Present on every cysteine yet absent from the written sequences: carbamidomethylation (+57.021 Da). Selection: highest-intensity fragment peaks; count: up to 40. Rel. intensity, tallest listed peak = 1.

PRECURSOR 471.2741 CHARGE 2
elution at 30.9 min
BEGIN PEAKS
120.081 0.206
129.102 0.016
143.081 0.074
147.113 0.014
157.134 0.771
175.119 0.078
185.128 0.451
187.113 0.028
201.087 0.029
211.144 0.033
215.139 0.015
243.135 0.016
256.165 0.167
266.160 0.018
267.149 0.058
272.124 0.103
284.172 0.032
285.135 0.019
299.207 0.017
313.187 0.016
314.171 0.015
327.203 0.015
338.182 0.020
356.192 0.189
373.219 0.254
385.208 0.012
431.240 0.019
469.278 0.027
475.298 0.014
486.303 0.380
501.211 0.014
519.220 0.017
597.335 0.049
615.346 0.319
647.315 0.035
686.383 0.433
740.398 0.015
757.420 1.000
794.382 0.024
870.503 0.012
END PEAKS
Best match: ALAAELPTR
Match confidence: 0.99
Formula: C41H72N12O13; Theoretical neutral mass: 940.5342 Da; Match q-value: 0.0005; Order taken from the database: P7-T8
Annotated peaks: AA internal (143.08), a2 (157.13), y1 (175.12), b2 (185.13), AE internal (201.09), LP internal (211.14), EL-28 internal (215.14), EL internal (243.14), b3 (256.17), AAE internal (272.12), a4 (299.21), AEL internal (314.17), b4 (327.20), y3-17 (356.19), y3 (373.22), LAAE internal (385.21), y4-17 (469.28), y4 (486.30), y5-18 (597.34), y5 (615.35), y6 (686.38), y7-17 (740.40), y7 (757.42), y8 (870.50)

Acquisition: The proteins underwent trypsin digestion. Tandem mass spectra were obtained on Orbitrap Fusion.